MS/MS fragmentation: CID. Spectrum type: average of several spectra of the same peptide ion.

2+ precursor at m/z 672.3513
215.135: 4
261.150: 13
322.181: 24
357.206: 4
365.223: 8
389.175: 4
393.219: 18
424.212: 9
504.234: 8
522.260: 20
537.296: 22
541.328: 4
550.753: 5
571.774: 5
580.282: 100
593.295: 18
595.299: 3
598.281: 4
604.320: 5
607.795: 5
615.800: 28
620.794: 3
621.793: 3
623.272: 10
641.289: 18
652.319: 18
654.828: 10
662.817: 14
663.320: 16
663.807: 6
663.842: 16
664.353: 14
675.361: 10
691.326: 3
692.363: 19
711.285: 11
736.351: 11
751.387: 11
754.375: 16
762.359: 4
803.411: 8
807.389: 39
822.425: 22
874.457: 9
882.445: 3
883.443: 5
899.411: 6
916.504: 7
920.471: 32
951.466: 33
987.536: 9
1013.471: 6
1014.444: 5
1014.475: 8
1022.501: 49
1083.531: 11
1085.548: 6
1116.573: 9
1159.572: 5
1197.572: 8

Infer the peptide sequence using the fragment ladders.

The precursor at m/z 672.3513 with charge 2+ has a neutral mass of 1342.688 Da.

y ladder, read from the C-terminal end, beginning with water plus a proton (19.018):
y2 261.150: +242.132 = perhaps E + L/I, or K + N (order unknown)
y3 424.212: +163.062 = Y
y4 537.296: +113.084 = L/I
y5 652.319: +115.023 = D
y6 751.387: +99.068 = V
y7 822.425: +71.038 = A
y8 951.466: +129.041 = E
y9 1022.501: +71.035 = A
Difference between MH+ and the last y ion: 321.19 = a stretch that the mass alone does not identify

b-ion ladder, read starting at the N-terminus, from a single proton (1.007):
b ion 322.181: +321.174 = a stretch that the mass alone does not identify
b ion 393.219: +71.038 = A
b ion 522.260: +129.041 = E
b ion 593.295: +71.035 = A
b ion 692.363: +99.068 = V
b ion 807.389: +115.026 = D
b ion 920.471: +113.082 = L/I
b ion 1083.531: +163.060 = Y
b ion 1197.572: +114.041 = N
Step from the final b ion to the whole peptide (MH+ - H2O): 128.11 = K

Putting the steps together: [321.174 Da]AEAVDLYNK. This is not a full sequence. L is written for L/I.

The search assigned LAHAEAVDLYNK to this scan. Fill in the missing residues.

LAH accounts for the 321.174 gap (calc. 321.180).
The peptide's calculated mass is 1342.688 Da.

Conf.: confident, 99%
Peak identities: 261.150 [y2], 424.212 [y3], 537.296 [y4], 652.319 [y5], 751.387 [y6], 822.425 [y7], 951.466 [y8], 1022.501 [y9], 580.282 [y10++], 615.800 [y11++], 322.181 [b3], 393.219 [b4], 522.260 [b5], 593.295 [b6], 692.363 [b7], 807.389 [b8], 920.471 [b9], 1083.531 [b10], 1197.572 [b11], 571.774 [y10-NH3++], 365.223 [a4]